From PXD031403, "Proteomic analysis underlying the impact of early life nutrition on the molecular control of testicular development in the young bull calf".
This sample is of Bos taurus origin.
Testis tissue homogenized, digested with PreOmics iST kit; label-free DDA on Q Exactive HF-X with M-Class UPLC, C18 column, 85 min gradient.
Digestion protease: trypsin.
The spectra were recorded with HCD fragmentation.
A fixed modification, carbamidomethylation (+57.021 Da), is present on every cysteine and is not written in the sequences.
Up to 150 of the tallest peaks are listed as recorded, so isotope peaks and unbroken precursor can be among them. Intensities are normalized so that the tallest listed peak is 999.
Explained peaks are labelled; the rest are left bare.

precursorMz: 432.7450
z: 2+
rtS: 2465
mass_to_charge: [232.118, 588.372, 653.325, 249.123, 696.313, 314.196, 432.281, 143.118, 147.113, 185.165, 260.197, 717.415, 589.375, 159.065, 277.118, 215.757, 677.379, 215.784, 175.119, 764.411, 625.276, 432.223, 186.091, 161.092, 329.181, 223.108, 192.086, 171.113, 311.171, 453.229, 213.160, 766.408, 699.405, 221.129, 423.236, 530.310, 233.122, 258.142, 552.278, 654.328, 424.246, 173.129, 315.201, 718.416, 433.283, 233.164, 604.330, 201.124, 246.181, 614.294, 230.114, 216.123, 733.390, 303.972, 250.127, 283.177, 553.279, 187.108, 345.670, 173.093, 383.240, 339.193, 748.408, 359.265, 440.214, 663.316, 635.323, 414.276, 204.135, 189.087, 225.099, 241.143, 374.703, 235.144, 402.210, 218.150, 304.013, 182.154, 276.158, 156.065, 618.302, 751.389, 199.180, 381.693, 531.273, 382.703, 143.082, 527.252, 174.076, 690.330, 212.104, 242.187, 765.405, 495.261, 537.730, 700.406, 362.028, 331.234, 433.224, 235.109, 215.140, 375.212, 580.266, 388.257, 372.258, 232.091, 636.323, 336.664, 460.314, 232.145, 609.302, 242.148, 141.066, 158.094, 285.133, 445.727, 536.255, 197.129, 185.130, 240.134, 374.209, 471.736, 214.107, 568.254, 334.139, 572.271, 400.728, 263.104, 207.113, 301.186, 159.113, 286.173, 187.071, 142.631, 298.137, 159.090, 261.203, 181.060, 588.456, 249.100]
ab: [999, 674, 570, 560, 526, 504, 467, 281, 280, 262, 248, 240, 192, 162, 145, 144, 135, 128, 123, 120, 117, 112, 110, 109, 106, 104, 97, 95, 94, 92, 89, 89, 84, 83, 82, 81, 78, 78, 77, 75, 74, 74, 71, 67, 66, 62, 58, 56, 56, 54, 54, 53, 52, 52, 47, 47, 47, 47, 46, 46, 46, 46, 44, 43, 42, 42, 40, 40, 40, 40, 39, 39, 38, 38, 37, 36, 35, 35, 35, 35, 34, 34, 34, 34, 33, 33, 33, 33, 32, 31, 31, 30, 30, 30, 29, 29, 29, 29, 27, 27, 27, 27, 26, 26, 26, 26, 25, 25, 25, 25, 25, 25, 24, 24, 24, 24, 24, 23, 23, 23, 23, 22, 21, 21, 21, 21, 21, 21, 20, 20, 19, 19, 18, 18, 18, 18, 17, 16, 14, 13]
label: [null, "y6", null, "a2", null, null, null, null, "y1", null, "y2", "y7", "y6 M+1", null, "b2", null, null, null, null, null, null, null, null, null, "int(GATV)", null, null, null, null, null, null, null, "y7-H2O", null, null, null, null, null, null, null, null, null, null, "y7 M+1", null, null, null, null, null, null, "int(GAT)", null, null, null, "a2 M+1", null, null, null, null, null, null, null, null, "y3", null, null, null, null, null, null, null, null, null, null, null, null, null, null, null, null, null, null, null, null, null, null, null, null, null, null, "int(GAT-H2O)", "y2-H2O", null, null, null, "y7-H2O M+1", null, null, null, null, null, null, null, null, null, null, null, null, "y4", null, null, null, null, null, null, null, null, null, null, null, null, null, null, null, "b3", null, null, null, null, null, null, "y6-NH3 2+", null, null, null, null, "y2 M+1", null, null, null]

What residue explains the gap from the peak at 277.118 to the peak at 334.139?
The separation is 57.021, consistent with glycine (G) at residue mass 57.021.

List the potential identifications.
FEGATVLK
Probability correct: 0.99
Looks chimeric with: TSFFHVK/2 at m/z 433.23, with b2 189.087, y2 246.181, y3 383.240, y4 530.310, y5 677.379, y6 764.411